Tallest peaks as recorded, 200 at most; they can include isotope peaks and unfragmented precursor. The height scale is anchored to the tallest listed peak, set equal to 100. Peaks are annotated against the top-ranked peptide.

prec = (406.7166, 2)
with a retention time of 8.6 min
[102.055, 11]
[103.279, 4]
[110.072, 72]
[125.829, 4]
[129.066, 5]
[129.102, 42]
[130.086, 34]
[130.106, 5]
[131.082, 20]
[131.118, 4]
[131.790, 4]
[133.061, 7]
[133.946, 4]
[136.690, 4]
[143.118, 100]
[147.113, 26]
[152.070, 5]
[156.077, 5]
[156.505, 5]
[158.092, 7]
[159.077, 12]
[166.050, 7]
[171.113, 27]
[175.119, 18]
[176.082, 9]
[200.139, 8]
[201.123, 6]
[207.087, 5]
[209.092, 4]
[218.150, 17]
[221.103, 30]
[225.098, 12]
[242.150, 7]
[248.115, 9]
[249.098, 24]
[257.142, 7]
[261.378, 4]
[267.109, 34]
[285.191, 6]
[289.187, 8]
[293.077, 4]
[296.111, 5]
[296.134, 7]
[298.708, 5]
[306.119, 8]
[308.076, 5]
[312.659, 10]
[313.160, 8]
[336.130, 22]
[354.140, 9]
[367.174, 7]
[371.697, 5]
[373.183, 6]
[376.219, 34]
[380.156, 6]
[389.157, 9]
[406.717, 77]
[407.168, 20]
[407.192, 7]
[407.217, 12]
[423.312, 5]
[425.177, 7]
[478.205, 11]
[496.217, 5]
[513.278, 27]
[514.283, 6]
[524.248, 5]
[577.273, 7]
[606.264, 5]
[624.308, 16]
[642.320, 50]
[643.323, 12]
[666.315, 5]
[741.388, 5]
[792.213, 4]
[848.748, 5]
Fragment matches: 147.11 is y1, 218.15 is y2, 289.19 is y3, 376.22 is y4, 513.28 is y5, 257.14 is y5(2+), 642.32 is y6, 741.39 is y7, 171.11 is b2, 524.25 is b5, 666.32 is b7, 129.10 is y1-18, 130.09 is y1-17, 200.14 is y2-18, 201.12 is y2-17, 624.31 is y6-18, 312.66 is y6-18(2+), 577.27 is b6-18, 143.12 is a2, 406.72 is prec(2+), 131.08 is int. SA-28, 159.08 is int. SA, 207.09 is int. HS-18, 225.10 is int. HS, 249.10 is int. EH-18, 267.11 is int. EH, 296.13 is int. HSA, 336.13 is int. EHS-18, 354.14 is int. EHS, 367.17 is int. HSAA, 425.18 is int. EHSA, 102.06 is immonium E, 110.07 is immonium H, 130.11 is y1-18 13C, 313.16 is y6-18(2+) 13C, 407.22 is prec(2+) 13C, 514.28 is y5 13C, 643.32 is y6 13C
What it could be: {"AVEHSAAK": "very high, 99%"}
Chemical formula: C34H57N11O12; Calculated mass: 811.4188 Da; Mass error: -0.2 ppm; Source protein: BMA-RAB-1 (bma-rab-1, A0A0H5S8N4); Observed mass: 811.419 Da; Order not shown by the fragments: none

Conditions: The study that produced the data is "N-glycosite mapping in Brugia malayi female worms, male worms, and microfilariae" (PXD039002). This one is from Brugia malayi. The sample: material: microfilariae; time: microfilariae; treatment: PNGase F deglycosylation in 18O water; extract: total tryptic peptides (no enrichment). Protein digestion was performed with trypsin. Acquisition: HCD on Q Exactive.